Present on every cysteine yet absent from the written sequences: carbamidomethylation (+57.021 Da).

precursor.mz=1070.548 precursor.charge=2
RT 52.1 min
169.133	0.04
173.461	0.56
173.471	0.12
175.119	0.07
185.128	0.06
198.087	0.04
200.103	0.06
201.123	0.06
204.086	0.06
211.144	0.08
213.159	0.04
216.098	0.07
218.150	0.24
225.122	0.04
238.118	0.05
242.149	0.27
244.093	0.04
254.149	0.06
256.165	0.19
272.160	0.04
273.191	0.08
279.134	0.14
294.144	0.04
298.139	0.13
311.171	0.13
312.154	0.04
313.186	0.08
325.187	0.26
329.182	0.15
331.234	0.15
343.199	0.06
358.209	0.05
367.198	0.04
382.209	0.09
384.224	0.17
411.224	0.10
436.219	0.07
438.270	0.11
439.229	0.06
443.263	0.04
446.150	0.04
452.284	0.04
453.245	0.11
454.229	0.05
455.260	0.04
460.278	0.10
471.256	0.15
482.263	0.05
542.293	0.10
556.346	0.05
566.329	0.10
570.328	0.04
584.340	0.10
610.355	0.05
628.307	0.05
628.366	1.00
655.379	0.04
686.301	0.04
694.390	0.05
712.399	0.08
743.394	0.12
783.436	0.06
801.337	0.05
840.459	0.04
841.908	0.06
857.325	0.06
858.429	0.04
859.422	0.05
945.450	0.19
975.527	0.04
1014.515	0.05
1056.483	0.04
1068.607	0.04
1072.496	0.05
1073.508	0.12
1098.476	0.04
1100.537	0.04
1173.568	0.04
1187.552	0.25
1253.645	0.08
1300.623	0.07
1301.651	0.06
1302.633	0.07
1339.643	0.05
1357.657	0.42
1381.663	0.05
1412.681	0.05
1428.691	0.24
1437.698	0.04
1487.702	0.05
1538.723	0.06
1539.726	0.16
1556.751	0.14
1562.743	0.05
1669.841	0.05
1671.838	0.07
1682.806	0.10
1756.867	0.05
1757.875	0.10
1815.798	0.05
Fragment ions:
* 185.128 = internal-AL
* 198.087 = internal-QS-H2O
* 200.103 = internal-QA
* 201.123 = y2-NH3
* 216.098 = internal-QS
* 218.150 = y2
* 242.149 = internal-LQ
* 256.165 = b3
* 298.139 = internal-PAE
* 311.171 = internal-LQS-H2O
* 313.186 = internal-ALQ
* 329.182 = internal-LQS
* 331.234 = y3
* 367.198 = b4-NH3
* 384.224 = b4
* 411.224 = internal-PAEI
* 443.263 = a5
* 446.150 = internal-QSDD
* 453.245 = b5-H2O
* 454.229 = b5-NH3
* 460.278 = y4
* 471.256 = b5
* 482.263 = internal-PAEIA
* 556.346 = a6
* 566.329 = b6-H2O
* 584.340 = b6
* 610.355 = y6-H2O
* 628.366 = y6
* 694.390 = b7-H2O
* 712.399 = b7
* 743.394 = y7
* 783.436 = b8
* 840.459 = b9
* 945.450 = y9
* 1056.483 = y10-NH3
* 1073.508 = y10
* 1187.552 = y11
* 1339.643 = y13-H2O
* 1357.657 = y13
* 1428.691 = y14
* 1539.726 = y15-NH3
* 1556.751 = y15
* 1669.841 = y16
* 1756.867 = y17
* 1757.875 = y17 iso1
Proposed sequence: AALQSLQAGLNQSDDPAEIAK (99%)
Chemical formula: C90H150N26O34 | Calculated monoisotopic mass: 2139.0808 Da | Bonds covered: 15 of 20 | Measured neutral mass: 2139.081 Da | Peptide ends: one end was not made by the enzyme | Order not fixed by the main ion series: A1-L3, S13-D14, P16-A17, A20-K21

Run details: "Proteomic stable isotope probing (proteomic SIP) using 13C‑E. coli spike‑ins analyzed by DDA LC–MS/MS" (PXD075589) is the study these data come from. Protease used: trypsin. Mass spectrometer Orbitrap Fusion, fragmentation HCD.